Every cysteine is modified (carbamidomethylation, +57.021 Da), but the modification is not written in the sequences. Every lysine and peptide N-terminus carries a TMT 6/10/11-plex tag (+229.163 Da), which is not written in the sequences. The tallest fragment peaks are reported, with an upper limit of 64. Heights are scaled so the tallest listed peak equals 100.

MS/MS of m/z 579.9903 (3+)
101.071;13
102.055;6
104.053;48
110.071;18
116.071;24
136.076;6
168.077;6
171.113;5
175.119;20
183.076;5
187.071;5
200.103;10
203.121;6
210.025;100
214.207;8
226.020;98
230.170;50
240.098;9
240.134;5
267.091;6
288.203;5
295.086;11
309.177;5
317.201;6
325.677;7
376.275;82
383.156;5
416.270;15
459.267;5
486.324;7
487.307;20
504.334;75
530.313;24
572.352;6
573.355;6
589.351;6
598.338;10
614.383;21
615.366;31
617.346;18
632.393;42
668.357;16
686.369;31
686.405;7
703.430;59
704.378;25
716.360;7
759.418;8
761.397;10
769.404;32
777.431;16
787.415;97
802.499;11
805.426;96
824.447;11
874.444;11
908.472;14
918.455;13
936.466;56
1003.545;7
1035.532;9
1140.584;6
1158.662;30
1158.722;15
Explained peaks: imm Q at 101.071, imm M at 104.053, internal-VA at 171.113, internal-AQ at 200.103, whole tag at 230.170, b1 at 317.201, y1 at 376.275, b2 at 416.270, y2-H2O at 486.324, y2-NH3 at 487.307, y2 at 504.334, b3 at 530.313, a4 at 589.351, y3-H2O at 614.383, y3-NH3 at 615.366, b4 at 617.346, y3 at 632.393, b5-H2O at 686.369, y4-NH3 at 686.405, y4 at 703.430, b5 at 704.378, a6 at 777.431, b6-H2O at 787.415, y5 at 802.499, b6 at 805.426, a7 at 908.472, b7-H2O at 918.455, b7 at 936.466, b8 at 1035.532
Suggested sequence: SVNSSTMVAQQK (prob. 99%)
Mods: only the fixed ones | Chemical formula: C67[13C]8H130N18[15N]2O24S | Mass error: -0.3 ppm | Intensity explained: 63% | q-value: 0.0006

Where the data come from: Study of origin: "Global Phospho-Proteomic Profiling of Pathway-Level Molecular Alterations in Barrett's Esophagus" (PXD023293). Species of origin: Homo sapiens. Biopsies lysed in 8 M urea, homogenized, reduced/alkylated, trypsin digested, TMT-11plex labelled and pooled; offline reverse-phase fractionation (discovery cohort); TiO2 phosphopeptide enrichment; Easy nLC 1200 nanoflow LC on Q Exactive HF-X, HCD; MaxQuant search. Experimental condition: material: esophageal biopsy; multiplexed: Barrett's esophagus, paired adjacent normal and non-Barrett's control biopsies. The proteins underwent trypsin digestion. MS instrument: Q Exactive HF-X. Fragments with a clear isotope pattern were recalculated as singly charged ions.